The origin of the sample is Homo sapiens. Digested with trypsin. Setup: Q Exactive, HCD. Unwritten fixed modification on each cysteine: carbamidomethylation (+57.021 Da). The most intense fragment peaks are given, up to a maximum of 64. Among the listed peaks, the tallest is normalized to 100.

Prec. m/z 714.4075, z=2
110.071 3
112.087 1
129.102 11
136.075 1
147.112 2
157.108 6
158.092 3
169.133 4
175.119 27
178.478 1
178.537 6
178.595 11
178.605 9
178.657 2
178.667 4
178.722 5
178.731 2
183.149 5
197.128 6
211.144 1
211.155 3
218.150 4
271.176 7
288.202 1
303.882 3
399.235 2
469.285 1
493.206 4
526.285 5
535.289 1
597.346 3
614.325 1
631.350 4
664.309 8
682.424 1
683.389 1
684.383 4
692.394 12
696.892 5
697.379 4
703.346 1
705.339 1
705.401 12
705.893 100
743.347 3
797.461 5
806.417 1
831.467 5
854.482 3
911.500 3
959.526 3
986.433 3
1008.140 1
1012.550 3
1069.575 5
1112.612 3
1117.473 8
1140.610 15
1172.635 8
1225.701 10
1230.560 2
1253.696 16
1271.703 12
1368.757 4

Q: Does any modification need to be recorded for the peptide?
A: None.

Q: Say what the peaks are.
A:
imm. R-NH3	112.087
y1-H2O+	157.108
y1-NH3+	158.092
y1+	175.119
y2-NH3+	271.176
y2+	288.202
b8++	399.235
b5+	469.285
b12-H2O++	526.285
b12++	535.289
b6+	597.346
y7-NH3+	614.325
y7+	631.350
b7+	684.383
p-H2O++	705.401
p-NH3++	705.893
b8+	797.461
y9+	831.467
b9+	854.482
b10+	911.500
y10+	959.526
b11+	1012.550
b12+	1069.575
a13+	1112.612
b13+	1140.610
y13+	1172.635
a14+	1225.701
b14+	1253.696
y14+	1271.703

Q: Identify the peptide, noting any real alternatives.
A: {"RVGGVQSLGGTGALR": "confident, 99%"}